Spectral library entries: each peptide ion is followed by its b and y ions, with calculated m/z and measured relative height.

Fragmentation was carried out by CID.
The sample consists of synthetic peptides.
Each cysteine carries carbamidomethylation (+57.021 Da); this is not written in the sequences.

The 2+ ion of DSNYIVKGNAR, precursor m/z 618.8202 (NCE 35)
561.31   100 y10^2+
644.38   100 y6
545.32   65 y5
417.22   62 y4
757.47   50 y7
480.17   32 b4
517.79   24 y9^2+
460.77   22 y8^2+
593.26   16 b5
920.53   12 y8
317.11   11 b3
692.33   8 b6
360.20   6 y3
273.16   3 y5^2+
1034.57   3 y9
246.16   2 y2
531.76   2 b10^2+
877.44   2 b8
991.48   2 b9
322.70   1 y6^2+

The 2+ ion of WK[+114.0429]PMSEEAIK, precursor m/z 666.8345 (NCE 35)
904.44   100 y8
429.22   21 b2
657.32   6 b4
573.79   5 y9^2+
460.28   2 y4
1186.56   2 b9
676.35   1 y6
1073.47   1 b8

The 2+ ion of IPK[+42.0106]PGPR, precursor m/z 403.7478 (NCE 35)
347.21   100 y6^2+
426.25   30 y4
381.25   21 b3
298.68   11 y5^2+
596.35   11 y5
693.40   8 y6
268.17   5 b5^2+
211.14   2 b2
329.19   1 y3

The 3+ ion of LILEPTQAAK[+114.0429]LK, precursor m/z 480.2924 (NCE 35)
606.85   100 y10^2+
227.18   19 b2
485.79   14 y8^2+
644.41   13 y5
573.37   10 y4
469.30   9 b4
502.33   7 y3
550.31   5 y9^2+
386.74   4 y6^2+
663.39   4 y11^2+
795.46   4 b7
322.71   3 y5^2+
772.47   3 y6
260.20   2 y2
340.26   2 b3
667.40   2 b6
866.50   2 b8
970.57   2 y8
287.19   1 y4^2+
590.34   1 b10^2+

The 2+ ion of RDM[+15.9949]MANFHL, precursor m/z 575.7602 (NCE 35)
510.21   100 b8^2+
882.36   66 b7
269.16   18 y2
735.29   18 b6
441.68   11 b7^2+
416.23   5 y3
272.14   4 b2
530.27   4 y4
550.21   4 b4
621.25   4 b5
601.31   2 y5
879.39   2 y7

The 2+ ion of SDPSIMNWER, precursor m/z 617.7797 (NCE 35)
516.75   100 y8^2+
735.32   15 y5
604.28   5 y4
500.24   4 b5
574.26   3 y9^2+
631.28   3 b6
848.41   3 y6
1032.49   3 y8
490.24   2 y3
935.44   2 y7
745.32   1 b7
1060.44   1 b9

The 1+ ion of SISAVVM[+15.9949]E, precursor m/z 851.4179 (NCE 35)
394.16   100 y3
651.30   74 y6
557.33   45 b6
704.36   40 b7
458.26   32 b5
295.10   29 y2
564.27   27 y5
493.23   25 y4
359.19   4 b4

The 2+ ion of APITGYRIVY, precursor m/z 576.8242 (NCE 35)
486.29   100 b9^2+
871.47   57 y7
872.50   49 b8
541.31   48 y9^2+
770.42   41 y6
971.57   29 b9
436.75   21 b8^2+
984.55   20 y8
713.40   15 y5
383.23   12 b4
550.33   11 y4
282.18   9 b3
492.78   9 y8^2+
182.08   6 y1
281.15   6 y2
759.41   6 b7
440.25   5 b5
380.21   3 b7^2+
603.31   3 b6
169.10   2 b2
357.20   1 y5^2+
394.23   1 y3
436.24   1 y7^2+

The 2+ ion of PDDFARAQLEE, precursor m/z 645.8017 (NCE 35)
572.28   100 b10^2+
901.42   38 b8
1014.50   32 b9
507.75   22 b9^2+
702.32   15 b6
816.42   14 y7
451.21   13 b8^2+
328.11   12 b3
963.49   11 y8
745.38   10 y6
1078.52   10 y9
773.36   9 b7
390.19   7 y3
1143.54   7 b10
475.18   6 b4
518.25   6 y4
589.28   6 y5
546.22   5 b5
597.28   4 y10^2+
1193.54   4 y10
213.09   3 b2
277.10   3 y2
539.76   2 y9^2+

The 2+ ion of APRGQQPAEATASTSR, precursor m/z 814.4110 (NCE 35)
990.49   100 y10
730.37   61 y14^2+
935.47   61 b9
693.35   54 y7
1303.62   54 y13
638.34   37 b6
806.43   37 b8
778.89   22 y15^2+
1178.59   17 b12
1118.54   15 y11
1006.51   13 b10
510.28   9 b5
521.27   9 y5
622.32   9 y6
735.39   9 b7
1107.55   9 b11
1453.70   9 b15
325.20   7 b3
822.40   7 y8
1246.60   7 y12
1265.62   7 b13
450.23   4 y4
623.80   4 y12^2+
652.32   4 y13^2+
893.43   4 y9
503.76   2 b10^2+
1366.67   2 b14

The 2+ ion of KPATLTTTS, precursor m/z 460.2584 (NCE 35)
398.24   100 b4
814.47   61 b8
713.42   57 b7
407.74   53 b8^2+
207.10   31 y2
511.32   27 b5
612.37   24 b6
409.19   16 y4
308.15   14 y3
226.15   10 b2
522.28   8 y5
297.19   6 b3
623.32   4 y6
199.62   2 b4^2+
357.21   2 b7^2+
694.36   2 y7
791.41   2 y8